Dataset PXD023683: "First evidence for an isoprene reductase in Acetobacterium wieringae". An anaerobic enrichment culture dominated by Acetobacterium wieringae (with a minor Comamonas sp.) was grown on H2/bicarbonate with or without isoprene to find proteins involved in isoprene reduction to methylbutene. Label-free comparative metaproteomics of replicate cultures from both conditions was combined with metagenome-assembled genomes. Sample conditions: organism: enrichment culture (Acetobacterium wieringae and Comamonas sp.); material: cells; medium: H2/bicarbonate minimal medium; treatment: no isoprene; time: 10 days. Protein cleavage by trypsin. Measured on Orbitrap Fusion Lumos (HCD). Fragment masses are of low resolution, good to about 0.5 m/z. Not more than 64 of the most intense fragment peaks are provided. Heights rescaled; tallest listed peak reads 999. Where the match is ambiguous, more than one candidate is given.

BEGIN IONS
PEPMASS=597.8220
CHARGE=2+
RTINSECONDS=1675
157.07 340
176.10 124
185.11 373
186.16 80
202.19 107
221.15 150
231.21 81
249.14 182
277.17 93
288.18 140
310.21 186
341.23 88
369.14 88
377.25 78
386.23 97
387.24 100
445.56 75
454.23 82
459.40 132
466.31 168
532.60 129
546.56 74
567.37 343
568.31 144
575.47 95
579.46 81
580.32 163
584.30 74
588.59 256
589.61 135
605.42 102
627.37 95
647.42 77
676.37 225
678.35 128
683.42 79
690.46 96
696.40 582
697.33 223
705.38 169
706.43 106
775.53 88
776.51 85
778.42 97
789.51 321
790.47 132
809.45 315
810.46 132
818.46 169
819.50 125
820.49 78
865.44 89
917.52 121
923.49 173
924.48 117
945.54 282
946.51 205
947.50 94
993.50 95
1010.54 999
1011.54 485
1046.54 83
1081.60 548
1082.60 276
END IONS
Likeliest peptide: IASNIETGVYK (99%)
Calculated monoisotopic mass: 1193.6292 Da | Bond coverage: 8 of 10 | Neutral mass: 1193.629 Da | Termini: one end was not made by the enzyme
Fragment matches:
y9	1010.54
y6	696.40
y10	1081.60
y9 iso1	1011.54
b2	185.11
y5	567.37
a2	157.07
y7	809.45
y10 iso1	1082.60
y6 iso1	697.33
y2	310.21
y8	923.49
y4	466.31
y5 iso1	568.31
y7 iso1	810.46
y6-H2O	678.35
y8 iso1	924.48
b4	386.23
y9-NH3	993.50
b4-NH3	369.14